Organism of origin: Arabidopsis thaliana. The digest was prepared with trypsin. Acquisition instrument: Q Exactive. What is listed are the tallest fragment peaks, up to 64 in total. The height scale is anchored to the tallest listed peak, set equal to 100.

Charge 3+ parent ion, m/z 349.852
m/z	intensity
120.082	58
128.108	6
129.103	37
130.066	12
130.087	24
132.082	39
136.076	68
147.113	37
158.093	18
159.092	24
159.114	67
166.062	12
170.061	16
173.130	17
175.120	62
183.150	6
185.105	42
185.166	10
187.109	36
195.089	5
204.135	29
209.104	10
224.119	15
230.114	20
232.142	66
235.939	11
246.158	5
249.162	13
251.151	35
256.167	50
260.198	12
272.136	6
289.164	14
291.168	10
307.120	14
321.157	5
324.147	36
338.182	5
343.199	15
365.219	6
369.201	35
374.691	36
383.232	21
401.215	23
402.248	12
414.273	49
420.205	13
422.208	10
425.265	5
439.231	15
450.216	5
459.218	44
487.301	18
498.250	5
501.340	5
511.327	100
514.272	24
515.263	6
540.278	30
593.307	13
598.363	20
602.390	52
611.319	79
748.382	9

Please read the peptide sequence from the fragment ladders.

Neutral mass 1046.534 Da (precursor m/z 349.852, 3+).

y series | from C-terminus | start H2O + H+ (19.018):
y1 175.120: +156.102 = R
y2 338.182: +163.062 = Y
y3 439.231: +101.049 = T
y4 540.278: +101.047 = T
y5 611.319: +71.041 = A
y6 748.382: +137.063 = H
Difference between MH+ and the last y ion: 299.16 = a gap (could be L/I + W, in either order)

That gives [299.16 Da]HATTYR; these steps do not settle the rest.

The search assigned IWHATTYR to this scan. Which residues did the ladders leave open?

299.16 = IW (calculated 299.163)
The whole peptide comes to 1046.530 Da, against 1046.534 measured.

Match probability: 99%
Peak labels:
611.319  y5
136.076  imm Y
175.120  y1
459.218  y7-NH3++
374.691  y6++
540.278  y4
159.092  imm W
158.093  y1-NH3
439.231  y3
593.307  y5-H2O
422.208  y3-NH3
748.382  y6
338.182  y2
321.157  y2-NH3